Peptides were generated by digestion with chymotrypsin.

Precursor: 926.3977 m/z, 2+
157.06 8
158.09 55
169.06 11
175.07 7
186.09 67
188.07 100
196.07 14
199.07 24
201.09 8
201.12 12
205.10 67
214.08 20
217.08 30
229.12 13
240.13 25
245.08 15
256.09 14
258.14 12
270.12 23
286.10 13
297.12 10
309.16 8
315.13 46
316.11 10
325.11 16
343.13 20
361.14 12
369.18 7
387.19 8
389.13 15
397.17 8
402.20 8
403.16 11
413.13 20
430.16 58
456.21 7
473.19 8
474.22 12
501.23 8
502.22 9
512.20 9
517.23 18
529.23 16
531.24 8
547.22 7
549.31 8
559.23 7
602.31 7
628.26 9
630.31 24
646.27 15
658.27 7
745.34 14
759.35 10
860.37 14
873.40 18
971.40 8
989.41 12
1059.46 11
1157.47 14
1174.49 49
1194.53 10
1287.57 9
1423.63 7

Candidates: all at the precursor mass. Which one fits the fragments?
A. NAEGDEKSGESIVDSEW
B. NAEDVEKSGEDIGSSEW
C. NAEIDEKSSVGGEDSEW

Candidate B.

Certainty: 0.99
Fragment assignments: 157.06 = internal SS-H2O, 158.09 = a2+, 169.06 = b2-NH3+, 175.07 = internal SS, 186.09 = b2+, 199.07 = internal SE-H2O, 201.09 = internal AE, 201.12 = internal VE-CO, 205.10 = y1+, 217.08 = internal SE, 229.12 = internal VE, 240.13 = internal EK-H2O, 245.08 = internal ED, 258.14 = internal EK, 297.12 = b3-H2O+, 315.13 = b3+, 316.11 = internal AED, 361.14 = internal GSSE, 389.13 = internal SGED, 402.20 = internal EKSG, 403.16 = y3-H2O+, 413.13 = b4-NH3+, 430.16 = b4+, 473.19 = internal EDVE, 501.23 = a5+, 512.20 = b5-NH3+, 529.23 = b5+, 547.22 = y5-H2O+, 658.27 = b6+, 860.37 = y16-H2O++, 873.40 = b8+, 1059.46 = b10+, 1157.47 = b11-NH3+, 1174.49 = b11+, 1194.53 = y11+, 1287.57 = b12+